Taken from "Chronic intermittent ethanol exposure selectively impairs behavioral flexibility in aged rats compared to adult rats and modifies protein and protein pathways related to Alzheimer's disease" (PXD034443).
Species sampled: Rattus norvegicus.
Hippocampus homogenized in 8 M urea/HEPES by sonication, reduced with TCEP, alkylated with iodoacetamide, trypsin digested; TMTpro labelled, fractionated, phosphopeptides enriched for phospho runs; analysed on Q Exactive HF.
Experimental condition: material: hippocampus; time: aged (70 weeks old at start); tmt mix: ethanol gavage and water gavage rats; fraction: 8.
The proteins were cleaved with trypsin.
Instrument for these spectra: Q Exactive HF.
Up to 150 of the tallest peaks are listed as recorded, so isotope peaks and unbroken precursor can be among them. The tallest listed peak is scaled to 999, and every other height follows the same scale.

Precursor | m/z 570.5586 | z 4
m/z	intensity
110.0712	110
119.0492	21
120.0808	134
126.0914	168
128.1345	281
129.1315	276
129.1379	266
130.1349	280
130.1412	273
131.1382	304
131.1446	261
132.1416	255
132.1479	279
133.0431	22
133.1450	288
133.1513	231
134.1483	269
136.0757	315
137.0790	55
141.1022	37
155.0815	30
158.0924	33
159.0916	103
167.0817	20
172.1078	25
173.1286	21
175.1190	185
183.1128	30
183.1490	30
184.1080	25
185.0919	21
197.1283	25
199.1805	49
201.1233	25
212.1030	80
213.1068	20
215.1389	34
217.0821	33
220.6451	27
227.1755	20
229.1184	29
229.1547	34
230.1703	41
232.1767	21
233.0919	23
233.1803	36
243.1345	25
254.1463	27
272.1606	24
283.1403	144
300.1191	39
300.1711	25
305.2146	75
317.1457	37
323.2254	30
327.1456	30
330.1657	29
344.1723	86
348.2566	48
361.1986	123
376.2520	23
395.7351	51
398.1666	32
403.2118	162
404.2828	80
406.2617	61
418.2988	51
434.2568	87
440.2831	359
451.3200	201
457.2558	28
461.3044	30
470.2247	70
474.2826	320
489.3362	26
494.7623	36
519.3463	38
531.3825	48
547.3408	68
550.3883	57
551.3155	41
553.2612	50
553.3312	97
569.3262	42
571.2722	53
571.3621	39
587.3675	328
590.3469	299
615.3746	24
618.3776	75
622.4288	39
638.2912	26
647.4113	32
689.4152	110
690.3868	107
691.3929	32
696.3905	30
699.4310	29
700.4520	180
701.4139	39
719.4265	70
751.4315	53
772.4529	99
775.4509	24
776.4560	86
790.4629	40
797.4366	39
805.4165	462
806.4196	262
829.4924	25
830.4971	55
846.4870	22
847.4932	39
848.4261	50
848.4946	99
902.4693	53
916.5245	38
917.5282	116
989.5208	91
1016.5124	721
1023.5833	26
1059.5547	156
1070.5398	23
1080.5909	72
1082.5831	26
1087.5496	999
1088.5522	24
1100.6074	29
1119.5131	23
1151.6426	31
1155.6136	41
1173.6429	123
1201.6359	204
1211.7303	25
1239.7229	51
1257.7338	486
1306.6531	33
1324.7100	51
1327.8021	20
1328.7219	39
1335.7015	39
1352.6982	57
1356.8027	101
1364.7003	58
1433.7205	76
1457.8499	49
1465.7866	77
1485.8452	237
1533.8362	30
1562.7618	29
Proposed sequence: (tmtpro)-TFHDPNAIYSELILWR (firm, 99%)
Calculated mass: 2278.2071 Da
Share of listed intensity explained: 60%
Observed mass: 2278.205 Da
Order not fixed by the main ion series: I8-Y9
Interpreted peaks: 175.1190: y1; 361.1986: y2; 474.2826: y3; 587.3675: y4; 700.4520: y5; 829.4924: y6; 916.5245: y7; 406.2617: b1; 553.3312: b2; 690.3868: b3; 805.4165: b4; 403.2118: b4++; 902.4693: b5; 1016.5124: b6; 1087.5496: b7; 158.0924: y1-NH3; 344.1723: y2-NH3; 457.2558: y3-NH3; 1059.5547: a7; 184.1080: internal-PN-CO; 199.1805: internal-LI-CO; 212.1030: internal-PN; 215.1389: internal-EL-CO; 217.0821: internal-SE; 227.1755: internal-LI; 243.1345: internal-EL; 283.1403: internal-PNA; 300.1711: internal-LW; 330.1657: internal-SEL; 398.1666: internal-DPNA; 110.0712: immonium H; 120.0808: immonium F; 136.0757: immonium Y; 159.0916: immonium W; 305.2146: cleaved tag; 128.1345: reporter ion; 129.1315: reporter ion; 129.1379: reporter ion; 130.1349: reporter ion; 130.1412: reporter ion; 131.1382: reporter ion; 131.1446: reporter ion; 132.1416: reporter ion; 132.1479: reporter ion; 133.1450: reporter ion; 133.1513: reporter ion; 134.1483: reporter ion; 137.0790: immonium Y M+1; 213.1068: internal-PN M+1; 691.3929: b3 M+1; 806.4196: b4 M+1; 1088.5522: b7 M+1